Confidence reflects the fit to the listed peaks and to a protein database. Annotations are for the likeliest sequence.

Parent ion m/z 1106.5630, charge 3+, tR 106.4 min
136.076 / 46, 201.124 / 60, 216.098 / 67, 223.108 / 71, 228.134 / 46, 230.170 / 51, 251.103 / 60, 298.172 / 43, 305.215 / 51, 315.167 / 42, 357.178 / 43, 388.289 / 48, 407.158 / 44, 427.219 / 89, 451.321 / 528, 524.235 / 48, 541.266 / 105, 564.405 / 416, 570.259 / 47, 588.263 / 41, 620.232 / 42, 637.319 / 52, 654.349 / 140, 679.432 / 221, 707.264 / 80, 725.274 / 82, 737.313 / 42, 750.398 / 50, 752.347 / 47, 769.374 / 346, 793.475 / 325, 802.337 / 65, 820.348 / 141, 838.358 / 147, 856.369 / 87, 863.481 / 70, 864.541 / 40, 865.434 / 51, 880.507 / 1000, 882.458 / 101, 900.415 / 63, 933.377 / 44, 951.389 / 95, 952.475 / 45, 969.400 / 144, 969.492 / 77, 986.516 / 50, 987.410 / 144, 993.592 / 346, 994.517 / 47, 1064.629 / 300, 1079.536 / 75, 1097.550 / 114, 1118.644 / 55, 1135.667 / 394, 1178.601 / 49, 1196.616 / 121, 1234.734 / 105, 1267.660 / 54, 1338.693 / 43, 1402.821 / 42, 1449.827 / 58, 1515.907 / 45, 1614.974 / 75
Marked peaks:
y1+: 451.32
y2+: 564.41
y3+: 679.43
y4+: 793.48
y5+: 880.51
y6+: 993.59
y7+: 1064.63
y8+: 1135.67
y9+: 1234.73
y11+: 1449.83
b2+: 251.10
b9+: 856.37
b10+: 987.41
y5-NH3+: 863.48
y8-NH3+: 1118.64
b4-H2O+: 407.16
b8-H2O+: 725.27
b9-H2O+: 838.36
b10-H2O+: 969.40
a2+: 223.11
int SL: 201.12
int SQ: 216.10
int NL: 228.13
int SQV: 315.17
int LEN: 357.18
int PSLE: 427.22
int PSLEN: 541.27
int PSLENL: 654.35
immonium Y: 136.08
tag ion: 305.22
Shortlist:
  SYSSSSGSLMPSLENLDLSQVAAISNDLK(+304.21) - fairly confident, 90%
Chemical formula: C135[13C]7H234N34[15N]2O52S
Calculated mass: 3316.6669 Da
Error: +0.1 ppm
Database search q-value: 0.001
Measured neutral mass: 3316.667 Da

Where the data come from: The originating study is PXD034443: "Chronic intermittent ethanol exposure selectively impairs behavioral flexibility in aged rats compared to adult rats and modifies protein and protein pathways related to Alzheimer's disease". The origin of the sample is Rattus norvegicus. Recorded for this sample: material: hippocampus; time: young adult (8 weeks old at start); tmt mix: ethanol gavage and water gavage rats; fraction: 2. Protein digestion was performed with trypsin. Acquired on Q Exactive HF.